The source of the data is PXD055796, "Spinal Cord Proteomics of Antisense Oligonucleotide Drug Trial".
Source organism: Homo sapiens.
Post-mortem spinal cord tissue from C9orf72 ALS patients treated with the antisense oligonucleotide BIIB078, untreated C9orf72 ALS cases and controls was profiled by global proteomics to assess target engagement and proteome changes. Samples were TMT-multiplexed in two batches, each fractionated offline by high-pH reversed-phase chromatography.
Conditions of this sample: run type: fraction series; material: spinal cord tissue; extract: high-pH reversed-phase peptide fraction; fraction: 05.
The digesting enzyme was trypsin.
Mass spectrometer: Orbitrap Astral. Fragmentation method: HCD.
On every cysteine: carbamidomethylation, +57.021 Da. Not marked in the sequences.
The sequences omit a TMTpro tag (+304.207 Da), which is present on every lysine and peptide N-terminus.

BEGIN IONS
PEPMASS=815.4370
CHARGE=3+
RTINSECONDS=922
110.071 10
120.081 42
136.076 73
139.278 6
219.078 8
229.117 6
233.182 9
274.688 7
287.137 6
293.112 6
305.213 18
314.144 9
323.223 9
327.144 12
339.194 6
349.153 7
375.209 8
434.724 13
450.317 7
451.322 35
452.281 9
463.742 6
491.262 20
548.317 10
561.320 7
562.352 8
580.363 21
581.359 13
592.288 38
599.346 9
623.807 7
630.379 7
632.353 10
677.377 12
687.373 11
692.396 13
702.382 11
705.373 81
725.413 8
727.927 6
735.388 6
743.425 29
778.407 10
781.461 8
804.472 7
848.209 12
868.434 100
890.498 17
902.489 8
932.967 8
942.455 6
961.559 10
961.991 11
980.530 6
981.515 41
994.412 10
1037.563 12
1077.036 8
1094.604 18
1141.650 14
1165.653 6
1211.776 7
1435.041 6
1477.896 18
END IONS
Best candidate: DGDLYILAQNFFYEK, 99%
Elemental formula: C103[13C]14H172N20[15N]4O32; Mass error: -1.2 ppm; Share of listed intensity explained: 59%; Bonds covered: 11 of 14; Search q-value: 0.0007; Source protein: Heparan sulfate 2-O-sulfotransferase 1 (HS2ST1, Q7LGA3); Position in protein: 336-350; Organism: Homo sapiens
Fragment assignments: 120.081 is imm(F) | 136.076 is imm(Y) | 229.117 is int(DL) | 293.112 is int(YE) | 305.213 is intact tag | 314.144 is int(AQN) | 451.322 is y1 | 562.352 is y2-H2O | 580.363 is y2 | 592.288 is b3 | 677.377 is a4 | 705.373 is b4 | 725.413 is y3-H2O | 743.425 is y3 | 868.434 is b5 | 890.498 is y4 | 981.515 is b6 | 1037.563 is y5 | 1094.604 is b7 | 1165.653 is b8